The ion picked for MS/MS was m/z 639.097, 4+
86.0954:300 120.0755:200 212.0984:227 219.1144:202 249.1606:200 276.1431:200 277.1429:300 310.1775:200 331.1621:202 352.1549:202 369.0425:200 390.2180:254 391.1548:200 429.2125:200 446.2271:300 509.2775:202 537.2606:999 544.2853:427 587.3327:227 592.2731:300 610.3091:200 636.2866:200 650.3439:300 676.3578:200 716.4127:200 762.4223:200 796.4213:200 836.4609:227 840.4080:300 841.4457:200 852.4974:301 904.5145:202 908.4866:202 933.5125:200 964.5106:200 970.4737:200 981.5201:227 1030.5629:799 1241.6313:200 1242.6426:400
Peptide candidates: {"FALNYLQLLVHPNPPSVLFGADK": 0.90}
Modifications: none; Molecular formula: C122H185N29O31; Monoisotopic mass: 2552.3791 Da; Intensity explained: 37%; Backbone bonds with an ion: 7 of 22; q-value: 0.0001; Protein: Symplekin (SYMPK, Q92797)
Fragment assignments: 86.10 = immonium L/I, 219.11 = b2, 429.21 = b4-NH3, 537.26 = y5, 592.27 = b5-NH3, 650.34 = y6, 762.42 = b13++, 836.46 = y8, 933.51 = y9, 1030.56 = y10, 1241.63 = y12

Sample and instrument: Origin (species): Homo sapiens. Deep one-shot shotgun proteome profiling of a human induced pluripotent stem cell line using a two-meter monolithic silica C18 capillary column without prefractionation. Measurements were done in triplicate to build a customized protein database; there are no experimental groups. Experimental condition: strain: induced pluripotent stem cell line 606A1, passage 46; material: cell lysate. Peptides were generated by digestion with trypsin. MS used: TripleTOF 5600.